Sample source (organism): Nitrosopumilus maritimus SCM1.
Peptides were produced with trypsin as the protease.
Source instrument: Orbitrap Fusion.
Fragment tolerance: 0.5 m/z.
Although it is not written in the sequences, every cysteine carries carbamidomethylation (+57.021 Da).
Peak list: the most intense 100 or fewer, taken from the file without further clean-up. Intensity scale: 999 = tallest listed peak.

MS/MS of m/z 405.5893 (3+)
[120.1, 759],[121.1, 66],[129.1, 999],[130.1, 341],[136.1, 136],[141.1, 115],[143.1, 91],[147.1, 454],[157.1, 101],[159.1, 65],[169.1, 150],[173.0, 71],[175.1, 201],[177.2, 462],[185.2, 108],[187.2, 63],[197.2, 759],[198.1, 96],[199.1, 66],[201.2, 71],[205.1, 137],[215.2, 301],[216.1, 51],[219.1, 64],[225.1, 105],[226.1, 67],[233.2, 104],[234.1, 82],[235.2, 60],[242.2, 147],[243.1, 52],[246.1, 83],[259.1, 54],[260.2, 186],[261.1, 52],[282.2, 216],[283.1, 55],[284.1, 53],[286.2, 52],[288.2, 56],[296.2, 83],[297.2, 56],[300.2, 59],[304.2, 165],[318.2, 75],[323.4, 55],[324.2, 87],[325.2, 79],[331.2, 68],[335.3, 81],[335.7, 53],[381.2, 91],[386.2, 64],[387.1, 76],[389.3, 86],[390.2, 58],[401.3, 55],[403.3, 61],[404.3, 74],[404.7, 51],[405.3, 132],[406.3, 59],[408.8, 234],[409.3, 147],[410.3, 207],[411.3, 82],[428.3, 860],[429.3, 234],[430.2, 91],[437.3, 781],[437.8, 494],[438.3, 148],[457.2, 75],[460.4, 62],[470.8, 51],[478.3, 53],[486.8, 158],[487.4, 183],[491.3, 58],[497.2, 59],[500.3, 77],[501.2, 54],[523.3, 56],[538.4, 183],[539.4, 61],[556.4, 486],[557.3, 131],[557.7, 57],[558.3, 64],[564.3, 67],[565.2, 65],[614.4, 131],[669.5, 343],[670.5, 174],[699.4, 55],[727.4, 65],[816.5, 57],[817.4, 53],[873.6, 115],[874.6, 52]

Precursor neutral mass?
From (m/z − 1.00728) × 3 we get 1213.746 Da.

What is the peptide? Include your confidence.
ELVGFIKPALK
Reliability: 0.99

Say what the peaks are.
120.1 is imm. F | 129.1 is y1-H2O | 147.1 is y1 | 215.2 is a2 | 225.1 is b2-H2O | 242.2 is y2-H2O | 260.2 is y2 | 324.2 is b3-H2O | 331.2 is y3 | 335.3 is y6++ | 381.2 is b4-H2O | 408.8 is y7++ | 410.3 is y4-H2O | 428.3 is y4 | 429.3 is y4 M+1 | 437.3 is y8++ | 486.8 is y9++ | 556.4 is y5 | 557.3 is y5 M+1 | 669.5 is y6 | 670.5 is y6 M+1 | 816.5 is y7 | 873.6 is y8 | 874.6 is y8 M+1